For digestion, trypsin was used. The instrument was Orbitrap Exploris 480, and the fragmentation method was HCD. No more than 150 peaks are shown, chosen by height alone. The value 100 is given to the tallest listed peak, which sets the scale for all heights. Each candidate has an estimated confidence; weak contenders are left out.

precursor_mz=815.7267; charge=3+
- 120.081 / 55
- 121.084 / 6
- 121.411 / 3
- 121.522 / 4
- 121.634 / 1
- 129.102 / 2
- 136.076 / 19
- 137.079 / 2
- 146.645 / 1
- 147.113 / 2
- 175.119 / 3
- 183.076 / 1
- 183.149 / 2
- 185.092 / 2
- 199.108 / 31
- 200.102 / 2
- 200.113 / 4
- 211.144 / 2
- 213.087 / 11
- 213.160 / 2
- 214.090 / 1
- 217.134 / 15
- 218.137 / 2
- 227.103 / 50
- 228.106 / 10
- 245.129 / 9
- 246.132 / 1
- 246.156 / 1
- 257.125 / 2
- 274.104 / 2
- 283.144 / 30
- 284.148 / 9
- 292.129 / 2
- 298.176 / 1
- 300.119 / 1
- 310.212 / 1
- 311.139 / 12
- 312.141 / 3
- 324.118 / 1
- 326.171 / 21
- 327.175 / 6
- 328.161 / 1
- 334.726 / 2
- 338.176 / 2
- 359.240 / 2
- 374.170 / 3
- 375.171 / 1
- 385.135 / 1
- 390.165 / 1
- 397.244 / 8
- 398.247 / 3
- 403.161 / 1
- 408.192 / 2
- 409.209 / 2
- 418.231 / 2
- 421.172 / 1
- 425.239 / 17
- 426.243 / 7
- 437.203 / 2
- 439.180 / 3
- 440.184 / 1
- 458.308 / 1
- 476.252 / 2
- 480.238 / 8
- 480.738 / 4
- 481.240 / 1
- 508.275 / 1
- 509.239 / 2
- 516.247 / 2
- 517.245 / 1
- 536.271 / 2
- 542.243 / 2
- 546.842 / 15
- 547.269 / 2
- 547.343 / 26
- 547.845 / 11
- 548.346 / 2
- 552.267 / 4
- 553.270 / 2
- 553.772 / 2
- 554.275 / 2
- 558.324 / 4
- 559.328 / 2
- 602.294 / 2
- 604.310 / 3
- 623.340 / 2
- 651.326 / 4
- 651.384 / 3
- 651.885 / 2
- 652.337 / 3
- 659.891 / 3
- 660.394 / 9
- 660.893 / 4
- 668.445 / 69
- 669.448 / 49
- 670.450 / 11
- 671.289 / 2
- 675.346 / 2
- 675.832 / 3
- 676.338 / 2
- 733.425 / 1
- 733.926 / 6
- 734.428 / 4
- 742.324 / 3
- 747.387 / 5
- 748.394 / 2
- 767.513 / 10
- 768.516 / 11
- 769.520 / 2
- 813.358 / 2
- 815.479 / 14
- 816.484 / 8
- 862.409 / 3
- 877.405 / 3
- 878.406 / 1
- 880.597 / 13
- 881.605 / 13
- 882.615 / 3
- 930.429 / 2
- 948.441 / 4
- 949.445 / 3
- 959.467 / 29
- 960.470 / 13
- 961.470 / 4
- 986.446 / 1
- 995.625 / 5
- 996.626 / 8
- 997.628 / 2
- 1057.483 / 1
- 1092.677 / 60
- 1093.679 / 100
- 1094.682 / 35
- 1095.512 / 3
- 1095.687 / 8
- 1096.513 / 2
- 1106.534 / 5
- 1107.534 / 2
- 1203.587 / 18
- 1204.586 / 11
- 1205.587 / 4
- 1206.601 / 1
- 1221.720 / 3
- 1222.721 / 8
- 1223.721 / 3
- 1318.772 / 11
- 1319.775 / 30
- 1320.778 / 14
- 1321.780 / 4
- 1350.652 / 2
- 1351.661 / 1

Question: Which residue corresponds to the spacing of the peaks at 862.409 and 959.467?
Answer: The gap equals 97.058 and corresponds to proline (P), which has a residue mass of 97.053.

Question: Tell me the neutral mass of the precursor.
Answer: It comes to 2444.158 Da, via (m/z − 1.00728) × 3.

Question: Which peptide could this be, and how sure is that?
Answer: AQGAYLASDAFFPFPDSLEEAAK [very strong, 99%]

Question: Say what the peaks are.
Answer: 120.081 immonium F | 959.467 y9 | 136.076 immonium Y | 1203.587 y11 | 960.470 y9 isotope | 1204.586 y11 isotope | 480.238 y9 2+ | 121.084 immonium F isotope | 747.387 y7 | 1106.534 y10 | 480.738 y9 2+ isotope | 948.441 b10 | 1205.587 y11 2nd isotope | 862.409 y8 | 877.405 b9 | 949.445 b10 isotope | 675.832 y12 2+ | 1095.512 b11 | 604.310 b6 | 257.125 b3 | 129.102 y1-H2O | 675.346 b7 | 274.104 ASD internal | 542.243 PDSLE internal | 671.289 PDSLEE internal | 137.079 immonium Y isotope | 147.113 y1 | 292.129 GAY internal | 418.231 y4 | 547.269 y5 | 1350.652 y12 | 602.294 y11 2+ | 1107.534 y10 isotope | 748.394 y7 isotope | 200.102 b2 | 1096.513 b11 isotope | 930.429 b10-H2O | 676.338 y12 2+ isotope | 481.240 y9 2+ 2nd isotope | 421.172 SDAF internal | 878.406 b9 isotope | 300.119 PDS internal | 183.076 b2-NH3 | 328.161 b4 | 1351.661 y12 isotope
Likely also present: YFPEPDLVPLVIAR, 2+, precursor 814.96. Ions: 175.119 y1 | 246.156 y2 | 311.139 b2 | 359.240 y3 | 408.192 b3 | 458.308 y4 | 668.445 y6 | 767.513 y7 | 880.597 y8 | 961.470 b8 | 995.625 y9 | 1092.677 y10 | 1221.720 y11 | 1318.772 y12